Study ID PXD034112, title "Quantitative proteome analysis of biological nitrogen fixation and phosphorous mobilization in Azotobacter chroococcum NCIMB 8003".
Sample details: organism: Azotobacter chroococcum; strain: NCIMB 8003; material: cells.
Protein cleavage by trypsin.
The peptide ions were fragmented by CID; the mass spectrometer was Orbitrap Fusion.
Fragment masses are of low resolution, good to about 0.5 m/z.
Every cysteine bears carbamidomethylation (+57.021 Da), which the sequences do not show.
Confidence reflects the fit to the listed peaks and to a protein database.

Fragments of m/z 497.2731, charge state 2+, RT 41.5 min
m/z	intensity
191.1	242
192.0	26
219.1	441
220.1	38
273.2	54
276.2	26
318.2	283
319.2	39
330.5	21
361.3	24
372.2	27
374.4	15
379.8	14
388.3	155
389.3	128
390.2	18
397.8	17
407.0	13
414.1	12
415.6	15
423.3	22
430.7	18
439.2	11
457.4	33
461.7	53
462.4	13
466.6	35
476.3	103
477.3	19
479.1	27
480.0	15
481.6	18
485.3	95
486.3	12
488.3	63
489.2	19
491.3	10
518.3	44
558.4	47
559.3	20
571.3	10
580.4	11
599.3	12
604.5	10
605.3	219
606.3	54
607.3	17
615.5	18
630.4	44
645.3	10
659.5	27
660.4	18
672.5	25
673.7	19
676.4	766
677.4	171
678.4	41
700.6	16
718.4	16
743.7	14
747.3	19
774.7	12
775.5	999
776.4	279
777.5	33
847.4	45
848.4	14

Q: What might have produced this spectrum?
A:
- AFVAESLEK 99%

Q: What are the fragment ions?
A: a2+ at 191.1, b2+ at 219.1, y2+ at 276.2, b3+ at 318.2, a4+ at 361.3, y7++ at 388.3, y3+ or b4+ at 389.3, y4+ at 476.3, y4+ M+1 at 477.3, parent-H2O++ at 488.3, b5+ at 518.3, y5+ or b6+ at 605.3, y6+ at 676.4, y6+ M+1 at 677.4, y7+ at 775.5, y7+ M+1 at 776.4, b8+ at 847.4, b8+ M+1 at 848.4